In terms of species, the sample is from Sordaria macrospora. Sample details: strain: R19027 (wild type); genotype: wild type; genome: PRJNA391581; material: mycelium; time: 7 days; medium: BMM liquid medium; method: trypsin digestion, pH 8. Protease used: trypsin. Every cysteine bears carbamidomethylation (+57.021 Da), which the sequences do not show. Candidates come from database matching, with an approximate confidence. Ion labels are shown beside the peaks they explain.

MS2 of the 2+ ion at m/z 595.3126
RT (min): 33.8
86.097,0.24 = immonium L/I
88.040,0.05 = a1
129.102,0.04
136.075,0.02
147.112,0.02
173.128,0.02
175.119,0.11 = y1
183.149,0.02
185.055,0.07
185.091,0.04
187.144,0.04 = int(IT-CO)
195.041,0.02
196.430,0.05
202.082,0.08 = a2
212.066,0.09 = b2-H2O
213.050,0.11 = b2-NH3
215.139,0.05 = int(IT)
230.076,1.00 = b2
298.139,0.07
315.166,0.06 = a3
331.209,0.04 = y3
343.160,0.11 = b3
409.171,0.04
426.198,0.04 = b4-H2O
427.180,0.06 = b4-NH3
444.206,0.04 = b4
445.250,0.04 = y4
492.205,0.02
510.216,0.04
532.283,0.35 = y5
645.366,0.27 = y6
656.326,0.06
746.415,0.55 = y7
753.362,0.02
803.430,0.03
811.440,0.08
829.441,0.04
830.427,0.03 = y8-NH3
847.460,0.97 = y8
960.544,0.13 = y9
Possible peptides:
1. DNITTLSNGVR | 99%
Theoretical neutral mass: 1188.6099 Da | Precursor mass error: +0.7 ppm | Intensity explained: 86% | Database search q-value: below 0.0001 | Protein: Mitochondrial-processing peptidase subunit alpha (SMACR_00087, A0A8S8ZDQ6) | Position in protein: 52-62 | Precursor neutral mass: 1188.611 Da | Order not fixed by the main ion series: D1-N2, G9-V10